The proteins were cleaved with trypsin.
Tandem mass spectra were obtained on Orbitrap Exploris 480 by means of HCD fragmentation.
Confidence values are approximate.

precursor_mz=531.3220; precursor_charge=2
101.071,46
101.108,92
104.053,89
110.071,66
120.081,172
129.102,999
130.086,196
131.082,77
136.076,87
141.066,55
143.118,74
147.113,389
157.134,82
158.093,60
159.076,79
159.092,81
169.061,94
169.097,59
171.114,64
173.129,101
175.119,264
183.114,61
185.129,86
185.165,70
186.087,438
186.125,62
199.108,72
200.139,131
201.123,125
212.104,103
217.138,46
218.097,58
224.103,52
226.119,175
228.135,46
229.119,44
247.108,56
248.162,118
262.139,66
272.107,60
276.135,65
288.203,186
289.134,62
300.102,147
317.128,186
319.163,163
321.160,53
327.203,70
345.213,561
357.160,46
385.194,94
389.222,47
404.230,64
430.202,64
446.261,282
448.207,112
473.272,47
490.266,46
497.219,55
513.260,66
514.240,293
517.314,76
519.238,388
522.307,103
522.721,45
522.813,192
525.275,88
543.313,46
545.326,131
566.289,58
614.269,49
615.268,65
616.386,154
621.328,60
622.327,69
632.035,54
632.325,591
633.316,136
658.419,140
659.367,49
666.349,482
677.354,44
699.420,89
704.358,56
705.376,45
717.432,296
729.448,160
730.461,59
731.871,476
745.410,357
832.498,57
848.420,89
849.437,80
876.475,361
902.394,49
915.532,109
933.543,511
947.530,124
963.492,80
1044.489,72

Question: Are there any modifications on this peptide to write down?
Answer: None.

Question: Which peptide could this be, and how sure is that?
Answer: KGFALVTPTK
Est. probability: 99%

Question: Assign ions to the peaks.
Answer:
m/z 147.113: y1
m/z 248.162: y2
m/z 345.213: y3
m/z 446.261: y4
m/z 545.326: y5
m/z 658.419: y6
m/z 729.448: y7
m/z 933.543: y9
m/z 186.125: b2
m/z 404.230: b4
m/z 517.314: b5
m/z 616.386: b6
m/z 717.432: b7
m/z 915.532: b9
m/z 129.102: y1-H2O
m/z 130.086: y1-NH3
m/z 327.203: y3-H2O
m/z 169.097: b2-NH3
m/z 699.420: b7-H2O
m/z 101.108: a1
m/z 522.307: precursor-H2O^2
m/z 522.813: precursor-NH3^2
m/z 276.135: GFA internal
m/z 389.222: GFAL internal
m/z 120.081: immonium F